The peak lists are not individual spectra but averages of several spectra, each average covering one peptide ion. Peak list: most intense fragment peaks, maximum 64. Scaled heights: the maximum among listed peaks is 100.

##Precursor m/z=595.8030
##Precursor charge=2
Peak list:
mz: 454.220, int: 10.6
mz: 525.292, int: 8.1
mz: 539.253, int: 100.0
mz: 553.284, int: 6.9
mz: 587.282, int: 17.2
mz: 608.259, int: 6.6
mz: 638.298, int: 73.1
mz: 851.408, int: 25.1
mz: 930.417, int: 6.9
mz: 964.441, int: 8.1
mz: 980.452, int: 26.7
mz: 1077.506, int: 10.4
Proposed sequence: LPENVPC(+57.02)HPK
Confidence: 99%
Mods: carbamidomethylation on C7; Formula: C52H83N15O15S; Monoisotopic mass: 1189.5914 Da
Marked peaks:
454.220,b4
525.292,a5
539.253,y9 2+
553.284,b5
587.282,parent-NH3 2+
638.298,y5
851.408,y7
930.417,b8-NH3
980.452,y8
1077.506,y9

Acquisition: Origin (species): Zea mays. Fragmentation by CID.